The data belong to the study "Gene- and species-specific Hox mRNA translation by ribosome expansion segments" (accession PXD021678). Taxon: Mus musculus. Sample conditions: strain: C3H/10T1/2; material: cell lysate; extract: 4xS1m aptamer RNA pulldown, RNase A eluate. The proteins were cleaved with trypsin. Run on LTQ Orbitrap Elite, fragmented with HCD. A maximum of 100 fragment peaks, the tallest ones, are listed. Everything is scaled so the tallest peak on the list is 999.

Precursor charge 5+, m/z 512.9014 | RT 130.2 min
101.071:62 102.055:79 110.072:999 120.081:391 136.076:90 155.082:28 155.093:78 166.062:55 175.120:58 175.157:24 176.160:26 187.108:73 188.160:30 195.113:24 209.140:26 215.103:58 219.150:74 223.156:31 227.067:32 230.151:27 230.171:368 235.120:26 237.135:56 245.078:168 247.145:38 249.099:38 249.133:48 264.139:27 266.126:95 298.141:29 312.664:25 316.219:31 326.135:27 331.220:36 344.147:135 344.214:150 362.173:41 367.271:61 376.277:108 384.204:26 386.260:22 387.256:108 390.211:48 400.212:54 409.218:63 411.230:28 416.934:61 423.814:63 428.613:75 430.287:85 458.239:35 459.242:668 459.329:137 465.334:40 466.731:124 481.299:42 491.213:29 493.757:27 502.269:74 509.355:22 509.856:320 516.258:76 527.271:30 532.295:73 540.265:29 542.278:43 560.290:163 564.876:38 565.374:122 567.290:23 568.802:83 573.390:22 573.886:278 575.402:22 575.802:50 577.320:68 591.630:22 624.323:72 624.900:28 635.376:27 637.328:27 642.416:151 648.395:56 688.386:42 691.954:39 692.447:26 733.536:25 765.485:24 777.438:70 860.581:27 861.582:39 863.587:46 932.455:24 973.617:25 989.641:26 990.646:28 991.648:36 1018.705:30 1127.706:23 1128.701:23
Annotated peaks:
110.072  imm(H)
120.081  imm(F)
230.171  tag ion
509.856  y_5 2+
573.886  y_6 2+
245.078  internal ED
642.416  y_7 2+
459.329  y_4 2+
344.147  internal EDV
466.731  b_6 2+
565.374  y_6-NH3 2+
376.277  y_1
266.126  internal HQ
102.055  imm(E)
428.613  y_7 3+
219.150  internal VF-CO
187.108  internal DV-CO
409.218  b_5 2+
423.814  y_3 2+
101.071  imm(Q)
367.271  y_2 2+
215.103  internal DV
237.135  internal VH
400.212  b_5-H2O 2+
688.386  b_4
362.173  internal DVF
691.954  y_8 2+
247.145  internal VF
564.876  y_6-H2O 2+
227.067  internal ED-H2O
1018.705  y_5
491.213  internal EDVF
326.135  internal EDV-H2O
384.204  internal FVH
209.140  internal VH-CO
733.536  y_2
932.455  b_6
765.485  y_9 2+
Peptide call: NDTK[TMT6plex]EDVFVHQTAIK[TMT6plex]K[TMT6plex] 99%
Mods: a TMT 6/10/11-plex tag on K4, a TMT 6/10/11-plex tag on K15 and a TMT 6/10/11-plex tag on K16
Molecular formula: C106[13C]12H193N26[15N]3O33
Monoisotopic mass: 2559.4629 Da
Share of listed intensity explained: 57%
Bonds covered: 12 of 15
Residues whose order the peaks leave open: N1-K4